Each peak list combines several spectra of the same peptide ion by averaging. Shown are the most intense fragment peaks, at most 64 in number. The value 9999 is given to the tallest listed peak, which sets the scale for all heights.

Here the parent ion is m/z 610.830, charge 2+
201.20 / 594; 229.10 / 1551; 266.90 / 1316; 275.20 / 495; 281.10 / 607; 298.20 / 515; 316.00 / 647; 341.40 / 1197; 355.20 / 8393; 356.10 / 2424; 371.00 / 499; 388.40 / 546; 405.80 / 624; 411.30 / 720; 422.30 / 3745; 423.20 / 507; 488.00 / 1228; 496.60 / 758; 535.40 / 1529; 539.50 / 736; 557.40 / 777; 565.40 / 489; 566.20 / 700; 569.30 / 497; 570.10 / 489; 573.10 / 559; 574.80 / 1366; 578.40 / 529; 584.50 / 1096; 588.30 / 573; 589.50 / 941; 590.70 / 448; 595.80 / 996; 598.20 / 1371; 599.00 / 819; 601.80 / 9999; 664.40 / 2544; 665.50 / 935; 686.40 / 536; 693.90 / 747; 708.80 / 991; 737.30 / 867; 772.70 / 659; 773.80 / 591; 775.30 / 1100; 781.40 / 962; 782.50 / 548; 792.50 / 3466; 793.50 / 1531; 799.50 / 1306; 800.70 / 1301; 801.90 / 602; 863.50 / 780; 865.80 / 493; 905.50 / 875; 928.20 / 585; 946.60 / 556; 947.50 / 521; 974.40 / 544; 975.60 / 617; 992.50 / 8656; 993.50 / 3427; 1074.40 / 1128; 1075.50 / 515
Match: VESIQELFQK
Confidence in the match: 0.99
Mods: none
Molecular formula: C55H89N13O18
Theoretical neutral mass: 1219.6449 Da
Intensity explained: 54%
Backbone bonds with an ion: 7 of 9
Taxon: Schizosaccharomyces pombe
Order not shown by the fragments: V1-E2, Q9-K10
Fragment annotation: 201.20 a2; 229.10 b2; 275.20 y2; 298.20 b3-H2O; 411.30 b4-H2O; 422.30 y3; 423.20 y3 isotope; 488.00 y8-H2O++; 535.40 y4; 557.40 b5; 601.80 p-H2O++; 664.40 y5; 665.50 y5 isotope; 686.40 b6; 781.40 b7-H2O; 792.50 y6; 793.50 y6 isotope; 799.50 b7; 905.50 y7; 946.60 b8; 975.60 y8-NH3; 992.50 y8; 993.50 y8 isotope

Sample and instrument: The sample under study is from Schizosaccharomyces pombe. Fragmentation by CID. Low-resolution MS/MS; allow 0.5 m/z on fragment masses.